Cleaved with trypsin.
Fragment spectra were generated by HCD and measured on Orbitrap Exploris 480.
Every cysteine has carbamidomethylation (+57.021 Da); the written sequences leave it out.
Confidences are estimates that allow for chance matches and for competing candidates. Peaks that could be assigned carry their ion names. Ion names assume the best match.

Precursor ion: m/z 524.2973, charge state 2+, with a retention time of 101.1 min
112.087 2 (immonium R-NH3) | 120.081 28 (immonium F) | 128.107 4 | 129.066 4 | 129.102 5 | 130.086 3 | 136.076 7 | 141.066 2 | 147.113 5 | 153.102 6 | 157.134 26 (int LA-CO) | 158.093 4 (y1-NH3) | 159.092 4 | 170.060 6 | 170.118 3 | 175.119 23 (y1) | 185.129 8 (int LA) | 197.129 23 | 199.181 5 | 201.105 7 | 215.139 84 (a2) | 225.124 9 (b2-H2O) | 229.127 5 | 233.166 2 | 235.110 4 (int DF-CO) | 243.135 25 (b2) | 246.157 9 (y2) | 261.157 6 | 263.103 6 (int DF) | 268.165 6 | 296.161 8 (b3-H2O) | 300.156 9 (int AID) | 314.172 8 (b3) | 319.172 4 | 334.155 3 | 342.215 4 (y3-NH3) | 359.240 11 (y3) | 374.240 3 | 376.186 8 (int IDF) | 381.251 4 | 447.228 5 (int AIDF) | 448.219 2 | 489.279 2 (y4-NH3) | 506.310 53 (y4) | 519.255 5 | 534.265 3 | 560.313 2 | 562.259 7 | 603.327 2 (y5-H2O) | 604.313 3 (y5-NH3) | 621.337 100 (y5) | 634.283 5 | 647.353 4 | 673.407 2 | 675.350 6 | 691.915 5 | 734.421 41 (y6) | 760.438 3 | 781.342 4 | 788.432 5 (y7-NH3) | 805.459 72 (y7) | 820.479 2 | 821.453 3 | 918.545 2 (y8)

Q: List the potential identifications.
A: ELAIDFLAR [0.99]

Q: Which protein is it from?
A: ZU5 domain-containing protein (A0A8R2M8G5), residues 1770 to 1778; number of other genes with the same peptide: 1.

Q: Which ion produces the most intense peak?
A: The peak at m/z 621.337 is y5: the last 5 residues (DFLAR), charge 1+.

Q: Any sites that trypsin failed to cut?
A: Missed sites: 0.

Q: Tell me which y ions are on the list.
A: y1, y2, y3, y4, y5, y6, y7 and y8.